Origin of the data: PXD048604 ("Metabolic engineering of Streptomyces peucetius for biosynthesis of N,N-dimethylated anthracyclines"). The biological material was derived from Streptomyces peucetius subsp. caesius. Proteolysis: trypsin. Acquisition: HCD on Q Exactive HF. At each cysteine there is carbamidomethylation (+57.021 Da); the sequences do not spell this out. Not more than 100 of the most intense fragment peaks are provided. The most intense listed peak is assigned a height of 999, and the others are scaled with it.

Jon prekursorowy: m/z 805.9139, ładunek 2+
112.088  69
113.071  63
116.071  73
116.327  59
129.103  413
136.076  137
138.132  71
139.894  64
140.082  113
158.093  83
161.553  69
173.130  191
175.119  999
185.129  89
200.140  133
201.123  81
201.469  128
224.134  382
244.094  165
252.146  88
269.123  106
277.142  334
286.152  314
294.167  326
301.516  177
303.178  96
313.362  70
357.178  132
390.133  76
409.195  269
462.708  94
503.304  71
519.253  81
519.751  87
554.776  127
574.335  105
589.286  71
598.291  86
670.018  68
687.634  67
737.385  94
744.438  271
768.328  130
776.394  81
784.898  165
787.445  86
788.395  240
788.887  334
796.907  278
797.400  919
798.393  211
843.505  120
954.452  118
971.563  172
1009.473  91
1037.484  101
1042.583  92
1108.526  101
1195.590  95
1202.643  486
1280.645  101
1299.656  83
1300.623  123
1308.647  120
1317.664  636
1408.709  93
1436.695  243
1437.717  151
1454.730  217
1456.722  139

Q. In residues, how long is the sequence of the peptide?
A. Residues: 14.

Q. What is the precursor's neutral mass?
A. The expression (m/z − 1.00728) × 2 evaluates to 1609.813 Da.

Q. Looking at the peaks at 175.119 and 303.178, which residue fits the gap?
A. gap=128.059; residue=glutamine (Q); residue mass=128.059

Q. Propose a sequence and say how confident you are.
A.
- HRDCAQVGIASIQR [firm]

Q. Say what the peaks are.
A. y1 = 175.119 | y2 = 303.178 | y5 = 574.335 | y7 = 744.438 | y8 = 843.505 | y9 = 971.563 | y11 = 1202.643 | y12 = 1317.664 | y13++ = 737.385 | b2 = 294.167 | b3 = 409.195 | b6 = 768.328 | b8++ = 462.708 | b9 = 1037.484 | b9++ = 519.253 | b10 = 1108.526 | b10++ = 554.776 | b11++ = 598.291 | b12 = 1308.647 | b13 = 1436.695 | y1-NH3 = 158.093 | y2-NH3 = 286.152 | y12-H2O = 1299.656 | y12-NH3 = 1300.623 | y13-NH3 = 1456.722 | b2-NH3 = 277.142 | b11-H2O++ = 589.286 | a13 = 1408.709 | precursor-H2O++ = 796.907 | precursor-NH3++ = 797.400 | int. SI-CO = 173.130 | int. IA = 185.129 | int. SI = 201.123 | Imm-R-NH3 = 112.088 | b9++ isotope = 519.751

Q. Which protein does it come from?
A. Bifunctional protein FolD (folD, A0ABY6IAA0), residues 54 to 67.